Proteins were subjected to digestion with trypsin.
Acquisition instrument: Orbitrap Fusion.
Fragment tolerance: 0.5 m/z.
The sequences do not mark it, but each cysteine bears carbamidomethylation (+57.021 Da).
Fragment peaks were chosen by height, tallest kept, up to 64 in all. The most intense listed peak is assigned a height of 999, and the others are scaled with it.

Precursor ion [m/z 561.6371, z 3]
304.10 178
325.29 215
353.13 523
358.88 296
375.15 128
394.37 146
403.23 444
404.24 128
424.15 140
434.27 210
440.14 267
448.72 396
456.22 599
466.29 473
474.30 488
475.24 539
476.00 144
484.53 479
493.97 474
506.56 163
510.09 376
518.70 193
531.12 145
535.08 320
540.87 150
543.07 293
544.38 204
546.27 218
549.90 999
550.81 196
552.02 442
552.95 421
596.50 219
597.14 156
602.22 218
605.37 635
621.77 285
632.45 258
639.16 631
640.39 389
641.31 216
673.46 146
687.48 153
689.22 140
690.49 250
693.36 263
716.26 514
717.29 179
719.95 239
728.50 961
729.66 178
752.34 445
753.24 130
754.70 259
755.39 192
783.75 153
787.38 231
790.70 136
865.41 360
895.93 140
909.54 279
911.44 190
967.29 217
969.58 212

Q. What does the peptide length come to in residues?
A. It has 15 residues.

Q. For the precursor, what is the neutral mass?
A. With 1.00728 as the proton mass, (m/z − 1.00728) × 3 = 1681.889 Da.

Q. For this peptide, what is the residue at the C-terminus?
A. The residue is arginine (R).

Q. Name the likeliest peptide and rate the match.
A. NIIHFGTLANQAVER [0.99]

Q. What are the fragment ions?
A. {"728.50": "y13^2+", "605.37": "b11^2+", "716.26": "y6", "474.30": "y4", "484.53": "b9^2+", "403.23": "y3", "448.72": "b8^2+", "358.88": "y6^2+", "690.49": "b13^2+", "787.38": "y7", "596.50": "b11-H2O^2+", "602.22": "y5", "717.29": "y6 isotope", "304.10": "y2", "394.37": "y7^2+", "404.24": "y3 isotope"}

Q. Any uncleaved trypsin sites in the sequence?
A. None.

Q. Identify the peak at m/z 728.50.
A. That's y13^2+ at m/z 728.50, in other words the last 13 residues (IHFGTLANQAVER), charge 2+.

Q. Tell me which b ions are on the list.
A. b8, b9, b11 and b13.